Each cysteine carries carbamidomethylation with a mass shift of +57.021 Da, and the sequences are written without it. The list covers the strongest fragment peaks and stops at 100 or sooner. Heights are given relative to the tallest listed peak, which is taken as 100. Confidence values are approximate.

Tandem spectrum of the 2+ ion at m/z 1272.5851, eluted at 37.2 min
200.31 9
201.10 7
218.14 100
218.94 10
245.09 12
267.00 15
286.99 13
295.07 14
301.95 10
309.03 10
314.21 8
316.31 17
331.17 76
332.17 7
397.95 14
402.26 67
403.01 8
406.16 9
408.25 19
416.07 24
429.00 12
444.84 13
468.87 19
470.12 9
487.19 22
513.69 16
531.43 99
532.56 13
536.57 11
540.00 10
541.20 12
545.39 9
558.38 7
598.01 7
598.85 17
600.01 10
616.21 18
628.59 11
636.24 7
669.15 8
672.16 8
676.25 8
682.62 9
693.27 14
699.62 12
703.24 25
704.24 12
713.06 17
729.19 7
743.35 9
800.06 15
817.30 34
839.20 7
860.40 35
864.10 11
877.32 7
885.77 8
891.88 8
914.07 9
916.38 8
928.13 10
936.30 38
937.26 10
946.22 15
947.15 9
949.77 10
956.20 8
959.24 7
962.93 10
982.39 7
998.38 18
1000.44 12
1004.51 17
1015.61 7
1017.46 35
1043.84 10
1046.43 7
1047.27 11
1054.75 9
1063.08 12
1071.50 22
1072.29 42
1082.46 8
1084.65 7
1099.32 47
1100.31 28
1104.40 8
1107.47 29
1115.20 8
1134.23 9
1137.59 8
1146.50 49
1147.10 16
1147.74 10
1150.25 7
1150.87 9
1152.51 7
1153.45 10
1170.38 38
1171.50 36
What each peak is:
* 218.14 = y2
* 331.17 = y3
* 402.26 = y4
* 531.43 = y5
* 703.24 = y7
* 817.30 = y8
* 946.22 = y9
* 1017.46 = y10
* 1146.50 = y11
* 1004.51 = y18^2
* 295.07 = b2
* 408.25 = b3
* 693.27 = b5
* 936.30 = b7
* 1099.32 = b8
* 1170.38 = b9
* 314.21 = y3-17
* 1000.44 = y10-17
* 676.25 = b5-17
* 1082.46 = b8-17
* 1152.51 = b9-18
* 1153.45 = b9-17
* 267.00 = a2
* 1071.50 = a8
* 532.56 = y5 isotope
* 704.24 = y7 isotope
* 937.26 = b7 isotope
* 947.15 = y9 isotope
* 1100.31 = b8 isotope
Likeliest peptide: MYLERENYAIDEAENGDEAIAK (99%)
Mods: none
Calculated monoisotopic mass: 2543.1486 Da
Matched intensity: 50%
Taxon: Bacillus subtilis
Stretches of unproven order: M1-Y2, E6-N7, I10-D11, G16-D17, A21-K22

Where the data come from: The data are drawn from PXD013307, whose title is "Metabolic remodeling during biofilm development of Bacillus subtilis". The sample originates from Bacillus subtilis subsp. subtilis NCIB 3610 = ATCC 6051 = DSM 10. Experimental condition: strain: NCIB 3610; material: pellicle biofilm cells; time: 32 h. The proteins underwent trypsin digestion. Method used for fragmentation: HCD. Fragment masses are of low resolution, good to about 0.5 m/z.